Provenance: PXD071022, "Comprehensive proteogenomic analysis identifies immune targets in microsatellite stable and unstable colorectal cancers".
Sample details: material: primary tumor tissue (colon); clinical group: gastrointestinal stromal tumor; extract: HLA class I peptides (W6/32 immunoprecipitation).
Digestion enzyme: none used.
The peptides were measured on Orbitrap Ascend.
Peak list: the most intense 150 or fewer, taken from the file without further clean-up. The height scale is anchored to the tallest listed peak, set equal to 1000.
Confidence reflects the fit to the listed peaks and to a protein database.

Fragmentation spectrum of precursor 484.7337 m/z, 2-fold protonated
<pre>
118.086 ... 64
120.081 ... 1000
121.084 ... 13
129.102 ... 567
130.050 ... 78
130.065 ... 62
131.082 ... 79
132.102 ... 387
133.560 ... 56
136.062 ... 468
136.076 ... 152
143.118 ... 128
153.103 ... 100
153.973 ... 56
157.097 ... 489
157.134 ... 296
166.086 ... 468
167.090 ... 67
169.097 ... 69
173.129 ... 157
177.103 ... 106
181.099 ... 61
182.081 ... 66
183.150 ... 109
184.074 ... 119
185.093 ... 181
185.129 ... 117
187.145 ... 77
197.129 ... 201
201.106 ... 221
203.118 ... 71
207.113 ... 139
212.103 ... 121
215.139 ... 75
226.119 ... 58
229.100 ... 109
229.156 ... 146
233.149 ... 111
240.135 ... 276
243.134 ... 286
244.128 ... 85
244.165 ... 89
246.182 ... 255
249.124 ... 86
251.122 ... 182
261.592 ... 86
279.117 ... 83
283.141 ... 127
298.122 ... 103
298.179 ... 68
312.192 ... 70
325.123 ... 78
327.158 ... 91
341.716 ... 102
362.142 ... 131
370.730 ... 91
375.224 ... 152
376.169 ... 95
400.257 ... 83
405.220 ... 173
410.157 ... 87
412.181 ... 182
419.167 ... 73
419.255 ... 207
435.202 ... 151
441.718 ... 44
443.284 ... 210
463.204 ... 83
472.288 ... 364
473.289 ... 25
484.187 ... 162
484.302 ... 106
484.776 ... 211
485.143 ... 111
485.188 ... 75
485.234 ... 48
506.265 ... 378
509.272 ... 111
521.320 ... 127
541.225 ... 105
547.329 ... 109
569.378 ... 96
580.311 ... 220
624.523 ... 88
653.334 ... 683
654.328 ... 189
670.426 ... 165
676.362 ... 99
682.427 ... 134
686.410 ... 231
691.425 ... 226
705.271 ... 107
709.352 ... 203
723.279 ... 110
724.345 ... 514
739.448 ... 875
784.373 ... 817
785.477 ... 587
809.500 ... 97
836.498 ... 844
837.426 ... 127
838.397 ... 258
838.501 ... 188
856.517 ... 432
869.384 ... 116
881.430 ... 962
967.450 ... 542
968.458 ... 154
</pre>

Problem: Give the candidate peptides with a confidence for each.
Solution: SPMFMEKV
How sure: almost certain, 99%

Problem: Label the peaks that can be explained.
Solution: 118.086: y1, 246.182: y2, 375.224: y3, 506.265: y4, 653.334: y5, 784.373: y6, 881.430: y7, 185.093: b2, 463.204: b4, 723.279: b6, 229.156: y2-NH3, 298.122: b3-H2O, 705.271: b6-H2O, 157.097: a2, 968.458: p, 376.169: internal PMF, 410.157: internal MFM, 120.081: immonium F, 121.084: immonium F isotope

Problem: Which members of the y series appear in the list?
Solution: y1, y2, y3, y4, y5, y6 and y7.

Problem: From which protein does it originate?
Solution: Trafficking protein particle complex subunit 13 (TRAPPC13, A5PLN9), residues 204 to 211.

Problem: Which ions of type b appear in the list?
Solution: b2, b4 and b6.